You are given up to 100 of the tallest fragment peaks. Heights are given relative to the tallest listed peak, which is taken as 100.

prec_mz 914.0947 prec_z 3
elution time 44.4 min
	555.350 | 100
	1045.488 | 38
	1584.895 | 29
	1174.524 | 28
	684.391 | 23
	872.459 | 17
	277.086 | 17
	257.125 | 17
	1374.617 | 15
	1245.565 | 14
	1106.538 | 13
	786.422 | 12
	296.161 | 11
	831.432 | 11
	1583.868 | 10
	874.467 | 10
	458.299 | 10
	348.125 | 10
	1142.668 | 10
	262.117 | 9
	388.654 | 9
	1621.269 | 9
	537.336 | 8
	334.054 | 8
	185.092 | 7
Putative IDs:
1. AANFADKLTSSLM[+15.9949]EAEMDDEPPTLK, probable
Bonds covered: 10 of 24
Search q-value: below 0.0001
Source protein: Cation-transporting ATPase-like protein (CTHT_0032200, G0S4Z4)
Protein positions: 987-1011
Species: Chaetomium thermophilum
Order not shown by the fragments: A1-N3, F4-L8, T9-S11, L12-M13, M17-D19, P22-K25
Fragment assignments:
257.125: b3+
262.117: int NF
277.086: int M[+15.9949]E
296.161: int PPT
348.125: int M[+15.9949]EA
458.299: y4+
537.336: y5-H2O+
555.350: y5+
684.391: y6+
831.432: b8+
1045.488: y9+
1106.538: b11+
1174.524: y10+
1245.565: y11+
1374.617: y12+

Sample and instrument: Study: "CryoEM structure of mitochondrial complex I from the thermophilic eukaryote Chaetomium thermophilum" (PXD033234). Sample: Thermochaetoides thermophila. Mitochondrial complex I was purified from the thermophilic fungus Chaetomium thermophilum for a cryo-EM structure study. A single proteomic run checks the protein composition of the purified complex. The sample: material: purified mitochondrial complex I. The digest was prepared with trypsin. Which instrument and fragmentation? Orbitrap Fusion Lumos and HCD.